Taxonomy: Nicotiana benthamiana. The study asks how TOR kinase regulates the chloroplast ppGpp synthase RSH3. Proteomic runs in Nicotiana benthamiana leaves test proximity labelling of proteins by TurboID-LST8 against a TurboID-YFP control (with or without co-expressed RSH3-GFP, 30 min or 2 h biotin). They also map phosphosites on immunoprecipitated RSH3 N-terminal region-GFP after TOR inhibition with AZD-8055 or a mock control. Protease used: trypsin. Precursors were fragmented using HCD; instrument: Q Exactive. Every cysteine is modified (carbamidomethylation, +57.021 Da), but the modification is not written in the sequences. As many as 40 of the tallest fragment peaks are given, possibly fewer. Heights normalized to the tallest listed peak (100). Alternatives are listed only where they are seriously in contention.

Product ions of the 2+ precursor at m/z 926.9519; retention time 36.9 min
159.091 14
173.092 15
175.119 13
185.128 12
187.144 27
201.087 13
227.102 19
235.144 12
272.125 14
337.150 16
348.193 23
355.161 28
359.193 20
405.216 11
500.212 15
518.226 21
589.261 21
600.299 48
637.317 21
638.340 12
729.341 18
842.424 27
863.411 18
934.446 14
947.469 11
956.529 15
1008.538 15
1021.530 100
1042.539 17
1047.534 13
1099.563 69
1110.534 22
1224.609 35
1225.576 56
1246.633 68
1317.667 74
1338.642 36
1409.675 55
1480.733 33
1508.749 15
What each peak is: y3 at 359.193, y6 at 600.299, y7 at 729.341, y8 at 842.424, y10 at 1042.539, y11 at 1099.563, y12 at 1246.633, y13 at 1317.667, y14 at 1480.733, b2 at 201.087, b3 at 272.125, b4-18 at 355.161, b5-18 at 518.226, b6-18 at 589.261, a2 at 173.092, int FGSI at 405.216
Possible sequences:
1) EAATYAFGSILEGPSPDK | almost certain
Theoretical neutral mass: 1851.8891 Da
Share of listed intensity explained: 46%
Order not fixed by the main ion series: E1-A2, S9-I10, G13-S15, P16-K18